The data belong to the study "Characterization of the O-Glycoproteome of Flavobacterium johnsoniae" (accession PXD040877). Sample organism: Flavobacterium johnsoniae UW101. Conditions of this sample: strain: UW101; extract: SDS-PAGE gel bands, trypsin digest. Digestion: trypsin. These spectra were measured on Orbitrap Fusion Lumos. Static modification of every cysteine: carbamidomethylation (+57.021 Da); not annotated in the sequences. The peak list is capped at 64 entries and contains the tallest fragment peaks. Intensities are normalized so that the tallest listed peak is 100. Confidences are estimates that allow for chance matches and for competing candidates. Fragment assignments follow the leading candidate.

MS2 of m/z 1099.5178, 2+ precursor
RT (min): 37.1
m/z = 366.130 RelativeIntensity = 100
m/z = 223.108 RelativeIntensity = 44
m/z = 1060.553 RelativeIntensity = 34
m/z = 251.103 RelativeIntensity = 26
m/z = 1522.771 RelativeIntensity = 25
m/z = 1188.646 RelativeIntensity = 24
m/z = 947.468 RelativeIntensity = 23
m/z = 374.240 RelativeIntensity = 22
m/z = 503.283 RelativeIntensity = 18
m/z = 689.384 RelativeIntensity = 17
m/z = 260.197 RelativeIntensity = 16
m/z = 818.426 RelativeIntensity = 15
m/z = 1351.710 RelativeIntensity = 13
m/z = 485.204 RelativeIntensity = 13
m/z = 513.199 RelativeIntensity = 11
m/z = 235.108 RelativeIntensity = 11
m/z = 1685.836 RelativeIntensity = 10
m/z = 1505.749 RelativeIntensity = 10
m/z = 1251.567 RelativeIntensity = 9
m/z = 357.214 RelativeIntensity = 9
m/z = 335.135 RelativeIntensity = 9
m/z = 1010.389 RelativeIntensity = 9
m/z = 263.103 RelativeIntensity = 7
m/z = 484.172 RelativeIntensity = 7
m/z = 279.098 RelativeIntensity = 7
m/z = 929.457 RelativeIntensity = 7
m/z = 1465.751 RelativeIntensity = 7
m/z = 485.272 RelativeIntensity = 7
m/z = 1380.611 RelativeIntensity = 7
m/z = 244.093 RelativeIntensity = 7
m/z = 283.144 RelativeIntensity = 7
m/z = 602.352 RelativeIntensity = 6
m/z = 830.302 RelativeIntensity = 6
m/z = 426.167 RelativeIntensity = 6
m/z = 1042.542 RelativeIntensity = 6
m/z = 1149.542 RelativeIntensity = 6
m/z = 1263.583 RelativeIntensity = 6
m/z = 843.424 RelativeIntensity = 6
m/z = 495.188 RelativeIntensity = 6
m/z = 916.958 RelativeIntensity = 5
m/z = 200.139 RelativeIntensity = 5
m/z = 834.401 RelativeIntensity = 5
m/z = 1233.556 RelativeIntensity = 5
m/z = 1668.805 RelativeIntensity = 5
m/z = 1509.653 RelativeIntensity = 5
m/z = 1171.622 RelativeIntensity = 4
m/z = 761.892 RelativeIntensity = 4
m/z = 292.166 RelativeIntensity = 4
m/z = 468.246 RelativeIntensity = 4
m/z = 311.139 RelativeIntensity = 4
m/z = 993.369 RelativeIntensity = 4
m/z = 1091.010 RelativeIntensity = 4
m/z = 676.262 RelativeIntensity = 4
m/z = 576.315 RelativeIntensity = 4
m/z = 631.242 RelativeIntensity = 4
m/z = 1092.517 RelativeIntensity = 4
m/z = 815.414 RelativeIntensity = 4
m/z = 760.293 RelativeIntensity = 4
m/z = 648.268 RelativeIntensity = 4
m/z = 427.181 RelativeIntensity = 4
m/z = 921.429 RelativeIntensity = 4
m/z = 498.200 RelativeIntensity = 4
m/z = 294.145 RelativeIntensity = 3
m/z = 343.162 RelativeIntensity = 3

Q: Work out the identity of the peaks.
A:
m/z 260.20: y2
m/z 374.24: y3
m/z 503.28: y4
m/z 602.35: y5
m/z 689.38: y6
m/z 818.43: y7
m/z 947.47: y8
m/z 1060.55: y9
m/z 1188.65: y10
m/z 1351.71: y11
m/z 1465.75: y12
m/z 1522.77: y13
m/z 761.89: y13^2
m/z 1685.84: y14
m/z 843.42: y14^2
m/z 916.96: y15^2
m/z 251.10: b2
m/z 366.13: b3
m/z 513.20: b4
m/z 676.26: b5
m/z 1010.39: b8
m/z 1251.57: b10
m/z 1380.61: b11
m/z 1509.65: b12
m/z 357.21: y3-17
m/z 485.27: y4-18
m/z 929.46: y8-18
m/z 1042.54: y9-18
m/z 1171.62: y10-17
m/z 1505.75: y13-17
m/z 1668.81: y14-17
m/z 495.19: b4-18
m/z 830.30: b7-17
m/z 993.37: b8-17
m/z 1233.56: b10-18
m/z 223.11: a2
m/z 485.20: a4
m/z 648.27: a5
m/z 1091.01: p-17^2
m/z 235.11: int. DF-28
m/z 244.09: int. EN
m/z 263.10: int. DF
m/z 279.10: int. YD
m/z 283.14: int. FY-28
m/z 292.17: int. YK
m/z 311.14: int. FY
m/z 335.14: int. YGN
m/z 343.16: int. VEN
m/z 426.17: int. YDF
m/z 498.20: int. YGNY

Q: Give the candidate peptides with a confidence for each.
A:
1) SYDFYGNYKLEESVENLK - 0.99

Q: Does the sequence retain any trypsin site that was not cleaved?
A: Missed sites: 1, after K9.

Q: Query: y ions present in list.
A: y2, y3, y4, y5, y6, y7, y8, y9, y10, y11, y12, y13, y14 and y15.

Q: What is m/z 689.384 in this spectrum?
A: The peak at m/z 689.384 is y6: the last 6 residues (SVENLK), charge 1+.